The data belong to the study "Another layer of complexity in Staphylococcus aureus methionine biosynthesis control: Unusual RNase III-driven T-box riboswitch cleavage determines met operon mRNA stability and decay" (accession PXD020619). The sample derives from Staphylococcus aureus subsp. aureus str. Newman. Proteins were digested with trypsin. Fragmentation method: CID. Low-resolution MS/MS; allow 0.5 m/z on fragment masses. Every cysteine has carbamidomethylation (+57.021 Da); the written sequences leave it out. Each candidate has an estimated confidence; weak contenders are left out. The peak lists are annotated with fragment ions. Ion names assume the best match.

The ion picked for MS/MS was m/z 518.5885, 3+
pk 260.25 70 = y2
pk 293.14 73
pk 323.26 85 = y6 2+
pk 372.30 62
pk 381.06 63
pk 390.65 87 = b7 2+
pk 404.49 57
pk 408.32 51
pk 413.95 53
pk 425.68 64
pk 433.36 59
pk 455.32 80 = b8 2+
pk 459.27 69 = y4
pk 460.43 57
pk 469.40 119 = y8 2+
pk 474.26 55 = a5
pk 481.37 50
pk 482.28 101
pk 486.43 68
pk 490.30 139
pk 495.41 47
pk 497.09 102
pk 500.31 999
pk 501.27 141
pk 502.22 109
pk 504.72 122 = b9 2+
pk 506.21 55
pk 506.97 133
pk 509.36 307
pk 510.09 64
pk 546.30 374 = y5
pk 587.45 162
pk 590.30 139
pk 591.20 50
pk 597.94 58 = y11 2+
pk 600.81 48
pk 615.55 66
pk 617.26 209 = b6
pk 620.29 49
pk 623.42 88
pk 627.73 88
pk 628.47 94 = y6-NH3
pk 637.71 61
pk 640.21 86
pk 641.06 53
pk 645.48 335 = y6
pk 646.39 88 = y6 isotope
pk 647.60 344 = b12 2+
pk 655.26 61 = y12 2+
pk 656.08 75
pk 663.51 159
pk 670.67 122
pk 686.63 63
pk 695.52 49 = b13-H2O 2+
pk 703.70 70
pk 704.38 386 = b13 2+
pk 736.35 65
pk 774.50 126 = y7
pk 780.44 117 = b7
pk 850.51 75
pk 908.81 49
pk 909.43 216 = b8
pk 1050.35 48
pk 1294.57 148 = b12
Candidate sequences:
1) IMDAADYEVSQAIK: confident
Mods: none | Molecular formula: C67H108N16O24S | Share of listed intensity explained: 42% | Cleavages seen: 9 of 13 | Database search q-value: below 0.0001 | Neutral mass: 1552.744 Da